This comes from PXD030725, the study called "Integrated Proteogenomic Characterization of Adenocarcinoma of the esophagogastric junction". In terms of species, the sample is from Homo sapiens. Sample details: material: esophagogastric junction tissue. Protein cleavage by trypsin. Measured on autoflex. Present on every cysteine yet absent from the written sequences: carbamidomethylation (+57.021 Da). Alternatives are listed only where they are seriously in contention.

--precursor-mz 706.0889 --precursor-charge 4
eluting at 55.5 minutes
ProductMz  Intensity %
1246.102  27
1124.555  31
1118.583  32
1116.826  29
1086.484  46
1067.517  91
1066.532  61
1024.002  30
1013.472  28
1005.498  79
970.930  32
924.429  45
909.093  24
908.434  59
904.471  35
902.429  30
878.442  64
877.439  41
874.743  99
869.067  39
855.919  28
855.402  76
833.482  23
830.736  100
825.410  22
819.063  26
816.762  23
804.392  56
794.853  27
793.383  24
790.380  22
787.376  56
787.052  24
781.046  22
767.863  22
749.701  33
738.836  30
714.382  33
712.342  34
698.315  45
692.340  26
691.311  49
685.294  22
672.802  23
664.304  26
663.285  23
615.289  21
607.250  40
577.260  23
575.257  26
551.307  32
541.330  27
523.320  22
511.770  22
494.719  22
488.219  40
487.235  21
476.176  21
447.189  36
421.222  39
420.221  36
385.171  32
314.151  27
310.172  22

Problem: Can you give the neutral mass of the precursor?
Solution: 2820.326 Da, where the mass equals 4 times (m/z − 1.00728).

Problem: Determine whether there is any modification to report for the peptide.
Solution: No.

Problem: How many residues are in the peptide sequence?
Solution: It has 23 residues.

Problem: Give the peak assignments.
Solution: y2+ 310.172 | b3-H2O+ 314.151 | y3-H2O+ 420.221 | b4+ 447.189 | int(TMDQ) 476.176 | int(MDQL) 488.219 | b5+ 575.257 | y5+ 714.382 | y18+++ 749.701 | y20+++ 830.736 | y13++ 855.402 | y6+ 877.439 | y7+ 1005.498 | y16++ 1024.002 | y17++ 1067.517 | y8+ 1118.583

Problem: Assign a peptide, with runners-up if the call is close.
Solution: VTMDQLSTVHHEMGHIQYYLQYK 0.99

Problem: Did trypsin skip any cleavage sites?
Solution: No missed cleavages.

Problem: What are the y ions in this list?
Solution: y2, y5, y6, y7, y8, y13, y16, y17, y18 and y20.

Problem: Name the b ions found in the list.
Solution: b4 and b5.

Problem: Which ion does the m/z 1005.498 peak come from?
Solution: Peak m/z 1005.498 -> y7+: the last 7 residues (QYYLQYK), charge 1+.